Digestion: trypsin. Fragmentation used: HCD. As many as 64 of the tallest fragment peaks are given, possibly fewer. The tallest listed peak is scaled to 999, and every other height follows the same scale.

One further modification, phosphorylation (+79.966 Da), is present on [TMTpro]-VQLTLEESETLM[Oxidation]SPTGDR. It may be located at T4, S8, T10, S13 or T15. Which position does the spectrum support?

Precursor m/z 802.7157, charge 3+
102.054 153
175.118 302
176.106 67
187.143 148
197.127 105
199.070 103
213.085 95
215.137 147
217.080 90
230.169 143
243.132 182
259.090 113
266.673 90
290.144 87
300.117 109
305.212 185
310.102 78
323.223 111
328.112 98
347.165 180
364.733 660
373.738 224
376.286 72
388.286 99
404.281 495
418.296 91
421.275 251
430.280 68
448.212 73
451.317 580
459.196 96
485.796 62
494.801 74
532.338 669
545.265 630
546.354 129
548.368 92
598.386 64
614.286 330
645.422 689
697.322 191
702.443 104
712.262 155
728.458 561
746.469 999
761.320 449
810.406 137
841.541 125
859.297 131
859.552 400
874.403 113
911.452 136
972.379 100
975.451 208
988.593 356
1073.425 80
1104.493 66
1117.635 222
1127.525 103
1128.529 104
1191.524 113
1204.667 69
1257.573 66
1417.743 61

ion(s): y(4)+ at 448.212 and y(5)+ at 545.265 | fits: S13 | does not fit: T15. The modification must be on S13, not on T10, to fit y(6)+ at 712.262, y(7)+ at 859.297 and y(8)+ at 972.379. With the modification on S13 there is a fit to y(6)+ at 712.262, y(7)+ at 859.297 and y(8)+ at 972.379; with it on S8 there is not. The modification sits at S13, so the peptide is [TMTpro]-VQLTLEESETLM[Oxidation]S[Phospho]PTGDR.

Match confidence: 99%
Peak annotations: E immonium 102.054, y(1)+ 175.118, int. LT-CO 187.143, int. LT-H2O 197.127, int. ES-H2O 199.070, int. LT 215.137, int. ES 217.080, int. LE 243.132, int. EE 259.090, y(2)+ 290.144, whole tag 305.212, y(3)+ 347.165, a(1)+ 376.286, b(1)+ 404.281, y(4)+ 448.212, b(2)+ 532.338, y(5)+ 545.265, y(6)-H3PO4+ 614.286, b(3)+ 645.422, y(6)+ 712.262, b(4)-H2O+ 728.458, b(4)+ 746.469, y(7)-H3PO4+ 761.320, b(5)-H2O+ 841.541, y(7)+ 859.297, b(5)+ 859.552, y(8)-H3PO4+ 874.403, y(8)+ 972.379, y(9)-H3PO4+ 975.451, b(6)+ 988.593, y(9)+ 1073.425, y(10)-H3PO4+ 1104.493, b(7)+ 1117.635, y(11)-H3PO4+ 1191.524, b(8)+ 1204.667